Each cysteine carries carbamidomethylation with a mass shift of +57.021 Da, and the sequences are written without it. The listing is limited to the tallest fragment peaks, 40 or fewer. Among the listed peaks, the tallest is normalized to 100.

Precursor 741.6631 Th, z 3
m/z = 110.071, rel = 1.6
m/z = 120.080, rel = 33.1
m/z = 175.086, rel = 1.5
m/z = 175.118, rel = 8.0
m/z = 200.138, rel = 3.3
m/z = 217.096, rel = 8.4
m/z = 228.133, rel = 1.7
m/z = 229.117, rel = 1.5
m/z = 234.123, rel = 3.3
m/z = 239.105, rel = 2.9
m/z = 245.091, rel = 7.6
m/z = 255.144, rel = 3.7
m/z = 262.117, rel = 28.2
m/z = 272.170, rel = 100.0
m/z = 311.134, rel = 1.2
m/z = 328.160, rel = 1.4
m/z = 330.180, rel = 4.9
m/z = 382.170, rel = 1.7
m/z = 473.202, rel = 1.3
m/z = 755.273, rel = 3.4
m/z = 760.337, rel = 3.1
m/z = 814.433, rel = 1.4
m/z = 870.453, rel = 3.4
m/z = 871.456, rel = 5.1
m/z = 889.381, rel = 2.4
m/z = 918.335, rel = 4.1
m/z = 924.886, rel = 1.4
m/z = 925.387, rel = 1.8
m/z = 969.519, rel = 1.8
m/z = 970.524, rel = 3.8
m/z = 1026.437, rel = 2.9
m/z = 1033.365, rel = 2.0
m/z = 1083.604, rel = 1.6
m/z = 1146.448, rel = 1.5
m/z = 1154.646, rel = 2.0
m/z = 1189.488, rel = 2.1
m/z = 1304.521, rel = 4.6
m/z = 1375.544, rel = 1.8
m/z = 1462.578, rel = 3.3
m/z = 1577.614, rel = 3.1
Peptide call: FNIDSAGTIDYHEGNMADPR (90%)
Modifications: none
Theoretical neutral mass: 2221.9698 Da
Precursor error: -1.1 ppm
Matched intensity: 78%
Cleavages seen: 9 of 19
Precursor neutral mass: 2221.967 Da
Order taken from the database: F1-N2, D4-I9, G14-D18
Peak identities:
m/z = 110.071, rel = 1.6, label = Imm-H
m/z = 120.080, rel = 33.1, label = Imm-F
m/z = 175.086, rel = 1.5, label = none
m/z = 175.118, rel = 8.0, label = y1
m/z = 200.138, rel = 3.3, label = int NI-CO
m/z = 217.096, rel = 8.4, label = none
m/z = 228.133, rel = 1.7, label = int NI
m/z = 229.117, rel = 1.5, label = int ID
m/z = 234.123, rel = 3.3, label = a2
m/z = 239.105, rel = 2.9, label = none
m/z = 245.091, rel = 7.6, label = b2-NH3
m/z = 255.144, rel = 3.7, label = y2-NH3
m/z = 262.117, rel = 28.2, label = b2
m/z = 272.170, rel = 100.0, label = y2
m/z = 311.134, rel = 1.2, label = none
m/z = 328.160, rel = 1.4, label = none
m/z = 330.180, rel = 4.9, label = none
m/z = 382.170, rel = 1.7, label = none
m/z = 473.202, rel = 1.3, label = b4-NH3
m/z = 755.273, rel = 3.4, label = none
m/z = 760.337, rel = 3.1, label = y7
m/z = 814.433, rel = 1.4, label = none
m/z = 870.453, rel = 3.4, label = none
m/z = 871.456, rel = 5.1, label = none
m/z = 889.381, rel = 2.4, label = y8
m/z = 918.335, rel = 4.1, label = none
m/z = 924.886, rel = 1.4, label = y17++
m/z = 925.387, rel = 1.8, label = y17++ iso1
m/z = 969.519, rel = 1.8, label = none
m/z = 970.524, rel = 3.8, label = none
m/z = 1026.437, rel = 2.9, label = y9
m/z = 1033.365, rel = 2.0, label = none
m/z = 1083.604, rel = 1.6, label = none
m/z = 1146.448, rel = 1.5, label = none
m/z = 1154.646, rel = 2.0, label = none
m/z = 1189.488, rel = 2.1, label = y10
m/z = 1304.521, rel = 4.6, label = y11
m/z = 1375.544, rel = 1.8, label = none
m/z = 1462.578, rel = 3.3, label = none
m/z = 1577.614, rel = 3.1, label = none

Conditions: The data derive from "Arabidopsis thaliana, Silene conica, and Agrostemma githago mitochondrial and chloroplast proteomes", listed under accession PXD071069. The sample: organism: Arabidopsis thaliana; strain: Col-0; material: purified chloroplasts from rosette leaves; time: about 9 weeks after sowing; medium: potting mix, short day (10 h light); extract: PreOmics iST lysis, S-trap tryptic digest. Proteolysis: trypsin. Which instrument and fragmentation? Q Exactive HF and HCD.